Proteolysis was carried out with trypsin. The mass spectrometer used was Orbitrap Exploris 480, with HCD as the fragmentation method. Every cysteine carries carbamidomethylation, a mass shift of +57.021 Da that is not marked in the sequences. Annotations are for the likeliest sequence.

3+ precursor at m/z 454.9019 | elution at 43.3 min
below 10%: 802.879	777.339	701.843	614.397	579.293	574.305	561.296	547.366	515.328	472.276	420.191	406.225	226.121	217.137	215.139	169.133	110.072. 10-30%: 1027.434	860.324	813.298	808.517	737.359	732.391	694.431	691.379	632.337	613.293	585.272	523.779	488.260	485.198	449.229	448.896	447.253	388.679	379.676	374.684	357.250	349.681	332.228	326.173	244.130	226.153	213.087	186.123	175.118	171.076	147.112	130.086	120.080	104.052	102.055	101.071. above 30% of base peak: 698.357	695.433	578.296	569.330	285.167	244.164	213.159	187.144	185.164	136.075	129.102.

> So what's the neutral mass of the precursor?
1361.684 Da. Working: subtract the proton mass 1.00728 from the m/z, then multiply by 3.

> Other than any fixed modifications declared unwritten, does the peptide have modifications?
No modifications to list.

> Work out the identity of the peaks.
mz,ion
147.112,y1
244.164,y2
357.250,y3
472.276,y4
569.330,y5
285.167,y5^2+
732.391,y6
488.260,y8^2+
523.779,y9^2+
574.305,y10^2+
129.102,y1-H2O
130.086,y1-NH3
226.153,y2-H2O
485.198,b5-H2O
613.293,b6-H2O
777.339,b7-NH3
388.679,b7-H2O^2+
101.071,a1
448.896,p-H2O^3+
449.229,p-NH3^3+
326.173,int(PDL)
136.075,immonium Y

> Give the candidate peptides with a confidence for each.
QSTADKYPDLPK
Est. probability: 99%
Apparently also in the isolation window: TIDSHQDTEVLMDGKK (4+, m/z 454.97): b2 215.139, y3 332.228, y4 447.253, y5 578.296, y6 691.379, b9 1027.434